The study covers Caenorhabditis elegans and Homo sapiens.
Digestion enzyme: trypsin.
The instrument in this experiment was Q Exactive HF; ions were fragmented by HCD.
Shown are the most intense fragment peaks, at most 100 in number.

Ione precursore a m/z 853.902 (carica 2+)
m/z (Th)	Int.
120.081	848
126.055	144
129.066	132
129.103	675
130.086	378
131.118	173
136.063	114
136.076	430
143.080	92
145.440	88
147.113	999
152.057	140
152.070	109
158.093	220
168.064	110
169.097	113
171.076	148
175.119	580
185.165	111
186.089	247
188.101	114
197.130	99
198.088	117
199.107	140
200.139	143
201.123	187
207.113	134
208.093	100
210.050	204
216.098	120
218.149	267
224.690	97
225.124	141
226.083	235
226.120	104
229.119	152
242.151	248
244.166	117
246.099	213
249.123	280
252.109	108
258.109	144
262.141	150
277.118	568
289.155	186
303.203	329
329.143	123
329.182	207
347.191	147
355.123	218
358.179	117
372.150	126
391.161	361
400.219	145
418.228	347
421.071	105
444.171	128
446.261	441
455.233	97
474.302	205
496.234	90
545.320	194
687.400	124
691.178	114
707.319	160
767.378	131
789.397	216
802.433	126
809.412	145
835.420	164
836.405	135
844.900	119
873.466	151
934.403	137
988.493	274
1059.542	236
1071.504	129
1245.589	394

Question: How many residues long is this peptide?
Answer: 17 residues in total.

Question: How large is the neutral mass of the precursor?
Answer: Neutral mass = 2 × (m/z − 1.00728) = 1705.789 Da.

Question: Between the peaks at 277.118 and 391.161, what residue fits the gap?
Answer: Gap 114.043: asparagine (N), residue mass 114.043.

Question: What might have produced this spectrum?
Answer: FENAGEADADAAVVEAK
ID confidence: confident, 99%

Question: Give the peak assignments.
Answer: 120.081 immonium F; 129.103 y1-18; 130.086 y1-17; 147.113 y1; 200.139 y2-18; 201.123 y2-17; 218.149 y2; 242.151 int. AAV; 249.123 a2; 258.109 int. AGE; 277.118 b2; 329.143 int. AGEA; 329.182 y3-18; 347.191 y3; 372.150 int. ENAG; 391.161 b3; 446.261 y4; 687.400 y7; 802.433 y8; 873.466 y9; 988.493 y10; 1245.589 y13

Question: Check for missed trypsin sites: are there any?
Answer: No.

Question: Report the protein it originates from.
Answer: LIM zinc-binding domain-containing protein (tag-273, A0A061AD47, Caenorhabditis elegans), residues 694 to 710.